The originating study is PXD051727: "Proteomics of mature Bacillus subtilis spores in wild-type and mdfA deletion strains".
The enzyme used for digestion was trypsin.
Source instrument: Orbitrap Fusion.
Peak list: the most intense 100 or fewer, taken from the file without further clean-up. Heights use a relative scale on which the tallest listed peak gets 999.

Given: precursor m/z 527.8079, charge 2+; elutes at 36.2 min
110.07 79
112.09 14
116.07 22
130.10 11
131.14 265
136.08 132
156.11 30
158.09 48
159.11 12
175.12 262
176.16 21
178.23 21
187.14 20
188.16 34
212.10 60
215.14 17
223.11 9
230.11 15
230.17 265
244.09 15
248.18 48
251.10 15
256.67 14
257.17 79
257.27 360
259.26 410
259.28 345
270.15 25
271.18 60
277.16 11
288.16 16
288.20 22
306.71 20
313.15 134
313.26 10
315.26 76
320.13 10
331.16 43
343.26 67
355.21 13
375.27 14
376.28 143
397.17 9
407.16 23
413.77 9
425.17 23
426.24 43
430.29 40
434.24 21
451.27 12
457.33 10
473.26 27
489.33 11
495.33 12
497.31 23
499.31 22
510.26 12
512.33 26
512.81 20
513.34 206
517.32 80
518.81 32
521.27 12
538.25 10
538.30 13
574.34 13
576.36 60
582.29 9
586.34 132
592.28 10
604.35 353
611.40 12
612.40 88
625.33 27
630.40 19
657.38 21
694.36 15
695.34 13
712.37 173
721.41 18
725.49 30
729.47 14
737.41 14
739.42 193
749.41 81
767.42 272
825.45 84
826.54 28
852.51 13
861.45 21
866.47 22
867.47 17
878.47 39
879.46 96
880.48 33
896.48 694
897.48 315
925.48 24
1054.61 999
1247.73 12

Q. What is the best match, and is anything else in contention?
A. (tmt)-ISSSYIR
Confidence: 0.99

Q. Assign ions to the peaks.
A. 175.12 (y1), 288.20 (y2), 451.27 (y3), 538.30 (y4), 625.33 (y5), 712.37 (y6), 343.26 (b1), 430.29 (b2), 517.32 (b3), 604.35 (b4), 767.42 (b5), 158.09 (y1-NH3), 271.18 (y2-NH3), 434.24 (y3-NH3), 521.27 (y4-NH3), 694.36 (y6-H2O), 695.34 (y6-NH3), 499.31 (b3-H2O), 586.34 (b4-H2O), 749.41 (b5-H2O), 315.26 (a1), 489.33 (a3), 576.36 (a4), 739.42 (a5), 518.81 (prec-H2O^2), 1054.61 (prec), 425.17 (int SSSY), 112.09 (immonium R-NH3), 136.08 (immonium Y), 230.17 (whole tag), 131.14 (tag reporter)

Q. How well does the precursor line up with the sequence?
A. Expected m/z 527.8084; deviation -0.9 ppm.

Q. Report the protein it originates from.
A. Bifunctional riboflavin kinase/FMN adenylyltransferase (ribC, P54575), residues 165 to 171.